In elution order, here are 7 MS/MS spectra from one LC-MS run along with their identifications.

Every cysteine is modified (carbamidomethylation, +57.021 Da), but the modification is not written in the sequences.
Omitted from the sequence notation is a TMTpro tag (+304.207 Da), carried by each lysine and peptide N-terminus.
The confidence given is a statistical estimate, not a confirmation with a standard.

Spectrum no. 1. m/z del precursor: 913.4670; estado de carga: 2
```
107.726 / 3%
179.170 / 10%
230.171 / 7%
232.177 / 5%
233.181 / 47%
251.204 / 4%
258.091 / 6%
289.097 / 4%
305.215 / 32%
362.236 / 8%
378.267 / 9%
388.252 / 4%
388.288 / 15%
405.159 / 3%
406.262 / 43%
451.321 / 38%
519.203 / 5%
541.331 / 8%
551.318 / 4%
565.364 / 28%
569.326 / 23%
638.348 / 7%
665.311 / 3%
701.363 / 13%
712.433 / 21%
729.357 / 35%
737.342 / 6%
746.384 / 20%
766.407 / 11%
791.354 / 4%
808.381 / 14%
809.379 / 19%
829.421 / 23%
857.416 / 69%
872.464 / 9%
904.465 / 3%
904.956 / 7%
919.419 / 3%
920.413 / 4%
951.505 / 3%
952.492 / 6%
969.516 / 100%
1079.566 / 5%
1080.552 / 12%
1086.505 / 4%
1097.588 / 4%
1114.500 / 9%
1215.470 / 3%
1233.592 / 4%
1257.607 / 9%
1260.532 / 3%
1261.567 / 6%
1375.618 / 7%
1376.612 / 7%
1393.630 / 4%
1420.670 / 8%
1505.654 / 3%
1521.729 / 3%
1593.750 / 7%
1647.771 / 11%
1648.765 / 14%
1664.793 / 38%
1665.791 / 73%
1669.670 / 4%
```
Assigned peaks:
451.32  y1+
565.36  y2+
712.43  y3+
872.46  y4+
969.52  y5+
1257.61  y7+
1420.67  y8+
406.26  b1+
569.33  b2+
729.36  b3+
857.42  b4+
1114.50  b6+
1261.57  b7+
1375.62  b8+
952.49  y5-NH3+
1080.55  y6-NH3+
551.32  b2-H2O+
378.27  a1+
541.33  a2+
701.36  a3+
829.42  a4+
1086.51  a6+
904.47  parent-H2O++
904.96  parent-NH3++
258.09  internal-PC
289.10  internal-CQ
405.16  internal-PCF
519.20  internal-PCFN
305.22  tag ion
1376.61  b8+ isotope
Suggested sequence: TYCQPCFNK (99%)
Molecular formula: C68[13C]14H126N16[15N]4O22S2 | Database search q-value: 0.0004 | Source protein: Leupaxin (LPXN, O60711) | Taxon: Homo sapiens | Measured neutral mass: 1824.919 Da

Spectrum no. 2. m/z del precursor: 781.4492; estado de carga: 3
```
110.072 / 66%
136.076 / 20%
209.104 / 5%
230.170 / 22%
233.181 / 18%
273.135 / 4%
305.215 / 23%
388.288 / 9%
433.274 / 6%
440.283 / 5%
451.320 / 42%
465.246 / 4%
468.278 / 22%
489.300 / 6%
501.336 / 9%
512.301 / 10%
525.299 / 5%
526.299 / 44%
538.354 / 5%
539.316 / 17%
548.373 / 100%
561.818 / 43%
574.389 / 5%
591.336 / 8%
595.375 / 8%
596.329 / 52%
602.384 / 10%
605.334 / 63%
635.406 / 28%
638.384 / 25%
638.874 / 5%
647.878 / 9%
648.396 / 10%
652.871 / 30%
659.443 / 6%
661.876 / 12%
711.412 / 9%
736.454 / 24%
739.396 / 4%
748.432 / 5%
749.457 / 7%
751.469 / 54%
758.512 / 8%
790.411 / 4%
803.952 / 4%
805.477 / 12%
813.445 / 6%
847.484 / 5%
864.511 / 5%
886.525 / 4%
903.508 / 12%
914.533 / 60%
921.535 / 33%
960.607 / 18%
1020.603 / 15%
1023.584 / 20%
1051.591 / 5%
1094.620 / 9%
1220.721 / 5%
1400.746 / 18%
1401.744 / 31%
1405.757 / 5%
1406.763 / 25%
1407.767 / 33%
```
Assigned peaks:
451.32  y1+
548.37  y2+
635.41  y3+
736.45  y4+
864.51  y5+
921.54  y6+
1020.60  y7+
1220.72  y9+
468.28  b1+
525.30  b2+
638.38  b3+
751.47  b4+
914.53  b5+
1051.59  b6+
526.30  b6++
561.82  b7++
605.33  b8++
661.88  b9++
711.41  b10++
803.95  b12++
847.48  y5-NH3+
596.33  b8-H2O++
652.87  b9-H2O++
440.28  a1+
209.10  internal-HA
110.07  Imm-H
136.08  Imm-Y
305.22  tag ion
Suggested sequence: YGLIYHASLVGQTSPK (99%)
Molecular formula: C96[13C]14H174N22[15N]4O29 | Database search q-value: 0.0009 | Source protein: Nucleolar protein 58 (NOP58, Q9Y2X3) | Taxon: Homo sapiens | Measured neutral mass: 2341.326 Da

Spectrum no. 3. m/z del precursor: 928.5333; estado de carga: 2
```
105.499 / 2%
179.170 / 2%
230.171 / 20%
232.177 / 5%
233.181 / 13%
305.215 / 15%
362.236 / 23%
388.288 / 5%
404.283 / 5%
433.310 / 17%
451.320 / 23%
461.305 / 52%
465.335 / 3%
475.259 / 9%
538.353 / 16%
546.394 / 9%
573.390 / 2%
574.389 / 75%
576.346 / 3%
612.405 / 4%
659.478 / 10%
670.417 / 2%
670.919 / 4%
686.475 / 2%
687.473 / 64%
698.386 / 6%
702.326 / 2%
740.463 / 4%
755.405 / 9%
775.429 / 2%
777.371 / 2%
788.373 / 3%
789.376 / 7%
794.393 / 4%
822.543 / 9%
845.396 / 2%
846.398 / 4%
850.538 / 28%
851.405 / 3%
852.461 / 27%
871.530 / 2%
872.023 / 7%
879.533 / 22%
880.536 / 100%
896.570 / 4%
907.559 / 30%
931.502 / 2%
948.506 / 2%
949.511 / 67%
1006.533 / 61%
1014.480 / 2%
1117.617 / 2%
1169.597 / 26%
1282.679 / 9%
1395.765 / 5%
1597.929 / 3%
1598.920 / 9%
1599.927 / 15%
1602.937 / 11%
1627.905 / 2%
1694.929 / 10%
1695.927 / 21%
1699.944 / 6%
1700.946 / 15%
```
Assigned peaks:
451.32  y1+
538.35  y2+
698.39  y3+
755.41  y4+
852.46  y5+
949.51  y6+
475.26  y6++
1006.53  y7+
1169.60  y8+
1282.68  y9+
1395.77  y10+
362.24  b1+
461.31  b2+
574.39  b3+
687.47  b4+
850.54  b5+
907.56  b6+
931.50  y6-H2O+
433.31  a2+
546.39  a3+
659.48  a4+
822.54  a5+
305.22  tag ion
Suggested sequence: GVLLYGPPGCSK (99%)
Molecular formula: C72[13C]14H140N16[15N]4O22S | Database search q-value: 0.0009 | Source protein: ATPase family gene 2 protein homolog A (AFG2A, Q8NB90) | Taxon: Homo sapiens | Measured neutral mass: 1855.052 Da

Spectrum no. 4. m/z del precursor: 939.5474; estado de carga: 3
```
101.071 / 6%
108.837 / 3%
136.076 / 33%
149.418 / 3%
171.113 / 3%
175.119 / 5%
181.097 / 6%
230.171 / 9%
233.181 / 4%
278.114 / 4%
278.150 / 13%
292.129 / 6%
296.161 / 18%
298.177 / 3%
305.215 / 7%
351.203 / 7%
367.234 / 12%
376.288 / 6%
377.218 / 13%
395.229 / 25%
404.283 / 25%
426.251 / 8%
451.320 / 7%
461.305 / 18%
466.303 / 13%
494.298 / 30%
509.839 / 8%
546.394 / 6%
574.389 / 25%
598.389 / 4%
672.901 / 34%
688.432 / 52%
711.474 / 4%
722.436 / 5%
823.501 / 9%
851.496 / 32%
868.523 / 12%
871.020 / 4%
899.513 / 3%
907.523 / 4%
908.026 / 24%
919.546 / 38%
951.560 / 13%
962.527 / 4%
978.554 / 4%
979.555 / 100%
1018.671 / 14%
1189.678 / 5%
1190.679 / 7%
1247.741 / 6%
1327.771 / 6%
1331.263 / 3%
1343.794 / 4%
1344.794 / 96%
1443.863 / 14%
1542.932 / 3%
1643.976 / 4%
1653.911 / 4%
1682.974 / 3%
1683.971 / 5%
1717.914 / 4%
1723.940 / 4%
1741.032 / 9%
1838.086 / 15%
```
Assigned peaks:
175.12  y1+
1018.67  y6+
509.84  y6++
1247.74  y9+
1344.79  y10+
672.90  y10++
1443.86  y11+
722.44  y11++
1542.93  y12+
1643.98  y13+
1741.03  y14+
871.02  y14++
1838.09  y15+
919.55  y15++
404.28  b1+
461.31  b2+
574.39  b3+
688.43  b4+
851.50  b5+
979.56  b6+
1327.77  y10-NH3+
962.53  b6-NH3+
376.29  a1+
546.39  a3+
823.50  a5+
951.56  a6+
171.11  internal-GI
278.11  internal-NY
278.15  internal-PPT-H2O
292.13  internal-YQ
296.16  internal-PPT
298.18  internal-PTV
395.23  internal-PPTV
494.30  internal-PPTVV
101.07  Imm-Q
136.08  Imm-Y
305.22  tag ion
Suggested sequence: VGINYQPPTVVPGGDLAKVQR (99%)
Molecular formula: C115[13C]14H212N30[15N]4O35 | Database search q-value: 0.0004 | Measured neutral mass: 2815.620 Da

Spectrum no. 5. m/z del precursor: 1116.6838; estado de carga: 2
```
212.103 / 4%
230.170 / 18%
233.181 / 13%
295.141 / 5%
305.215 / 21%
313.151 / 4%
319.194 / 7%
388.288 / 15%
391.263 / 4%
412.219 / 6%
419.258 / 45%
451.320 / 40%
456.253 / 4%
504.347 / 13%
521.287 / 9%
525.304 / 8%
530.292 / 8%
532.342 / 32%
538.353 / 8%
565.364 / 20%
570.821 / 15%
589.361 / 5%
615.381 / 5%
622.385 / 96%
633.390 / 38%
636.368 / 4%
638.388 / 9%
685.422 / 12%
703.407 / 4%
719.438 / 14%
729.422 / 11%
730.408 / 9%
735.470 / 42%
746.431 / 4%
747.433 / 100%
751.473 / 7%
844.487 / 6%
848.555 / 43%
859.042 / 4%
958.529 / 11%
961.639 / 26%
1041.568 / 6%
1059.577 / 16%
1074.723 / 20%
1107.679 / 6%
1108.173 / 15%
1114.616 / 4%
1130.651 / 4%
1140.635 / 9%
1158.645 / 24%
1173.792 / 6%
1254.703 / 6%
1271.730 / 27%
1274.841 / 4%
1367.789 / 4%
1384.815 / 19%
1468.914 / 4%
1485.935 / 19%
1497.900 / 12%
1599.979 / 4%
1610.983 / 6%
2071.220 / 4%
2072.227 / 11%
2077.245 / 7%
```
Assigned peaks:
451.32  y1+
565.36  y2+
622.39  y3+
735.47  y4+
848.56  y5+
961.64  y6+
1074.72  y7+
1173.79  y8+
1274.84  y9+
1485.94  y11+
1599.98  y12+
419.26  b1+
532.34  b2+
633.39  b3+
747.43  b4+
844.49  b5+
958.53  b6+
1059.58  b7+
1158.65  b8+
1271.73  b9+
1384.82  b10+
1497.90  b11+
1610.98  b12+
1468.91  y11-NH3+
615.38  b3-H2O+
729.42  b4-H2O+
730.41  b4-NH3+
1041.57  b7-H2O+
1140.64  b8-H2O+
1254.70  b9-NH3+
1367.79  b10-NH3+
391.26  a1+
504.35  a2+
719.44  a4+
1130.65  a8+
1107.68  parent-H2O++
1108.17  parent-NH3++
212.10  internal-NP
295.14  internal-TNP-H2O
313.15  internal-TNP
412.22  internal-PNTV
525.30  internal-PNTVI
638.39  internal-PNTVII
305.22  tag ion
Suggested sequence: NLTNPNTVIILIGNK (99%)
Molecular formula: C88[13C]14H176N22[15N]4O28 | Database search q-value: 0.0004 | Source protein: Ras-related protein Rab-14 (RAB14, P61106) | Taxon: Homo sapiens | Measured neutral mass: 2231.353 Da

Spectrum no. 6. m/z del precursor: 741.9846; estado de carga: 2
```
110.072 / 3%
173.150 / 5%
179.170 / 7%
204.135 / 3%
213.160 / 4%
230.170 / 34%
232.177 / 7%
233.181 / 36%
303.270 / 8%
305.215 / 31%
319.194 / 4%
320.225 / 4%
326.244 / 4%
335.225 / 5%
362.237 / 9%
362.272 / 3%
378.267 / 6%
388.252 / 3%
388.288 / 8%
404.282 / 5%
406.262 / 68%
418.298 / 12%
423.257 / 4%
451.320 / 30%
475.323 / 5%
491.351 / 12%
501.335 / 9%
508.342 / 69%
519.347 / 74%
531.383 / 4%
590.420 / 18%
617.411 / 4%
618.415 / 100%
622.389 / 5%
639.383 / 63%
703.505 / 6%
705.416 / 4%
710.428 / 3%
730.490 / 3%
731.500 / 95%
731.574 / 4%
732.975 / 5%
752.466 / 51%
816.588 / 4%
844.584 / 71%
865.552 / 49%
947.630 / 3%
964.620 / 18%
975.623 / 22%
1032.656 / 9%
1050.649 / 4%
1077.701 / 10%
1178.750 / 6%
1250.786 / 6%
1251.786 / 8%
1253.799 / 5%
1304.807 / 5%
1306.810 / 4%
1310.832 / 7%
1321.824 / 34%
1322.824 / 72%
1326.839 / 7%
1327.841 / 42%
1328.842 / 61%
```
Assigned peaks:
451.32  y1+
508.34  y2+
639.38  y3+
752.47  y4+
865.55  y5+
964.62  y6+
1077.70  y7+
406.26  b1+
519.35  b2+
618.42  b3+
731.50  b4+
844.58  b5+
975.62  b6+
501.34  b2-H2O+
378.27  a1+
491.35  a2+
590.42  a3+
703.51  a4+
816.59  a5+
947.63  a6+
732.98  parent-H2O++
213.16  internal-LV
326.24  internal-LVL
305.22  tag ion
Suggested sequence: TLVLLMGK (99%)
Molecular formula: C56[13C]14H125N11[15N]4O16S | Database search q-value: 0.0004 | Source protein: Profilin-1 (PFN1, P07737) | Taxon: Homo sapiens | Measured neutral mass: 1481.955 Da

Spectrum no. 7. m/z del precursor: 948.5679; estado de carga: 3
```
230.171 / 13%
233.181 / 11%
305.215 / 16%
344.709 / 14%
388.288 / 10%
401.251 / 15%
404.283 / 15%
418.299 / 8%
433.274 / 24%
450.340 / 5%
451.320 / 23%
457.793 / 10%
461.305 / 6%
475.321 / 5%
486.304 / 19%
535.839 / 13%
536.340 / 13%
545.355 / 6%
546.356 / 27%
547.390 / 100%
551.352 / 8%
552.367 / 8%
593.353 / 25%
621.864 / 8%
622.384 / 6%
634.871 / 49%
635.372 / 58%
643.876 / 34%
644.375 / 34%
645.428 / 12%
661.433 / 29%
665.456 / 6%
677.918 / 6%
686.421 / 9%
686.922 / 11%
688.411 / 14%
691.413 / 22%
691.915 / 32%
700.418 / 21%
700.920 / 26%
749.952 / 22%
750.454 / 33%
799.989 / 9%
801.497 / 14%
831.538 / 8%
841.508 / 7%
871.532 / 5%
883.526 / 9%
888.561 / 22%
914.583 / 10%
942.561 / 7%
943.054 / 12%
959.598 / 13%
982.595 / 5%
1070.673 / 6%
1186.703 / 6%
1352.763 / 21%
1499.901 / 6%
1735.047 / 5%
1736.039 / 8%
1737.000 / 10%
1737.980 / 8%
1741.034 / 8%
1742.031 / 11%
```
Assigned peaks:
451.32  y1+
404.28  b1+
551.35  b2+
688.41  b3+
344.71  b3++
801.50  b4+
401.25  b4++
914.58  b5+
457.79  b5++
486.30  b6++
1070.67  b7+
535.84  b7++
593.35  b8++
643.88  b9++
700.42  b10++
749.95  b11++
634.87  b9-H2O++
691.41  b10-H2O++
305.22  tag ion
536.34  b7++ isotope
635.37  b9-H2O++ isotope
644.38  b9++ isotope
691.92  b10-H2O++ isotope
700.92  b10++ isotope
750.45  b11++ isotope
Suggested sequence: VFHLLGVDTLVVTNAAGGLNPK (90%)
Molecular formula: C118[13C]14H217N29[15N]4O35 | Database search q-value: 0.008 | Source protein: Purine nucleoside phosphorylase (PNP, P00491) | Taxon: Homo sapiens | Measured neutral mass: 2842.682 Da
Apparently also in the isolation window: QIPCIVSMLTK/2 at m/z 949.56, with b2+ 546.36, y2+ 552.37, y3+ 665.46, y5+ 883.53, y6+ 982.60, y9+ 1352.76

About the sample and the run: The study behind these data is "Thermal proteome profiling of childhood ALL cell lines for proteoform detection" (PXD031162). The sample derives from Homo sapiens. Sample conditions: material: cells; health: childhood B cell precursor acute lymphoblastic leukemia; extract: soluble protein after heat treatment; fraction: 56. Protease for the digest: trypsin. These are HCD spectra acquired on Q Exactive HF.